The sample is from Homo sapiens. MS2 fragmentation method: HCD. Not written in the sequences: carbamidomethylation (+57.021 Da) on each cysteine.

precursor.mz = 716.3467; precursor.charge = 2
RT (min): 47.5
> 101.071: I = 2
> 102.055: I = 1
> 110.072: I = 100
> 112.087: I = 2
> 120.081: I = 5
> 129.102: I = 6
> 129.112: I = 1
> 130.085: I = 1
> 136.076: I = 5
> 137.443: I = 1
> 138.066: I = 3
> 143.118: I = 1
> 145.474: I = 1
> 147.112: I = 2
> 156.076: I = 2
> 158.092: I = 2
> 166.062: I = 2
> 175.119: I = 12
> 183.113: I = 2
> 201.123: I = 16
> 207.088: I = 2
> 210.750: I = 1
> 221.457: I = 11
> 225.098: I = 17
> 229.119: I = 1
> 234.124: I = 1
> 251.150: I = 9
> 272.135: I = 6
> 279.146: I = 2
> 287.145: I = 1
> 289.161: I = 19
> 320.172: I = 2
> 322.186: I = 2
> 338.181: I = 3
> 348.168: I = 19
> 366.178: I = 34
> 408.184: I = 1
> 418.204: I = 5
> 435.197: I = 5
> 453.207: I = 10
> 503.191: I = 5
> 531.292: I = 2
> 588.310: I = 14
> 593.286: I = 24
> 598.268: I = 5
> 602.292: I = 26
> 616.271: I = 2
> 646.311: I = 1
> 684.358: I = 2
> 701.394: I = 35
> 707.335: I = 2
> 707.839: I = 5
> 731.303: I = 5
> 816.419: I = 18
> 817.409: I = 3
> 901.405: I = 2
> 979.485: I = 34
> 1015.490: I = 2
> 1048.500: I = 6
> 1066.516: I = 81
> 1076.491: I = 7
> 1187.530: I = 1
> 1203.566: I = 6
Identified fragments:
m/z 175.12: y1 +R
m/z 289.16: y2 +N
m/z 418.20: y3 +E
m/z 531.29: y4 +I
m/z 588.31: y5 +G
m/z 701.39: y6 +L
m/z 816.42: y7 +D
m/z 979.49: y8 +Y
m/z 1066.52: y9 +S
m/z 1203.57: y10 +H
m/z 602.29: y10++
m/z 229.12: b2 +DL
m/z 366.18: b3 +H
m/z 453.21: b4 +S
m/z 616.27: b5 +Y
m/z 731.30: b6 +D
m/z 901.41: b8 +LG
m/z 158.09: y1-NH3
m/z 272.14: y2-NH3
m/z 684.36: y6-NH3
m/z 1048.50: y9-H2O
m/z 593.29: y10-H2O++
m/z 348.17: b3-H2O
m/z 435.20: b4-H2O
m/z 598.27: b5-H2O
m/z 201.12: a2
m/z 338.18: a3
m/z 707.34: precursor-H2O++
m/z 707.84: precursor-NH3++
m/z 207.09: internal-HS-H2O
m/z 225.10: internal-HS
m/z 251.15: internal-LH
m/z 503.19: internal-HSYD
m/z 102.06: imm. E
m/z 110.07: imm. H
m/z 112.09: imm. R-NH3
m/z 129.11: imm. R
m/z 136.08: imm. Y
Sequence: DLHSYDLGIENR (prob. 99%)
Theoretical neutral mass: 1430.6790 Da | Precursor mass error: -0.1 ppm | Explained intensity: 89% | Backbone bonds with an ion: 10 of 11 | From protein: Isocitrate dehydrogenase [NADP] cytoplasmic (IDH1, O75874) | Protein positions: 38-49 | Taxon: Homo sapiens | Precursor neutral mass: 1430.679 Da | Order not fixed by the main ion series: D1-L2